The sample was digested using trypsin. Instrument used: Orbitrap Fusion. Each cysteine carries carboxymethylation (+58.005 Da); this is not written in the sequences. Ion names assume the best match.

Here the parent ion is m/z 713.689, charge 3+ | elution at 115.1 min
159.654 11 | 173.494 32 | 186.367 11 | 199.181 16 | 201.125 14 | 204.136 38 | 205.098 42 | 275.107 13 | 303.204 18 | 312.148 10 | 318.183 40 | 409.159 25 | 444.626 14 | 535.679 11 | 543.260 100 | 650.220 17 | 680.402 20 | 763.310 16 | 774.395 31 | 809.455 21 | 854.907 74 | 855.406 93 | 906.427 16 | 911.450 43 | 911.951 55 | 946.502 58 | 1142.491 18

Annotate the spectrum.
204.136 = y2, 303.204 = y3, 680.402 = y6, 809.455 = y7, 946.502 = y8, 774.395 = y13^2+, 854.907 = y14^2+, 911.450 = y15^2+, 205.098 = b2, 318.183 = b3, 201.125 = int TV, 275.107 = int IC, 543.260 = int HEIY, 855.406 = y14^2+ iso1, 911.951 = y15^2+ iso1

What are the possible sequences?
FGIICMEDLIHEIYTVGK (confidence 0.99)

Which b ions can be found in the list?
b2 and b3.

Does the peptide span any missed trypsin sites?
Zero.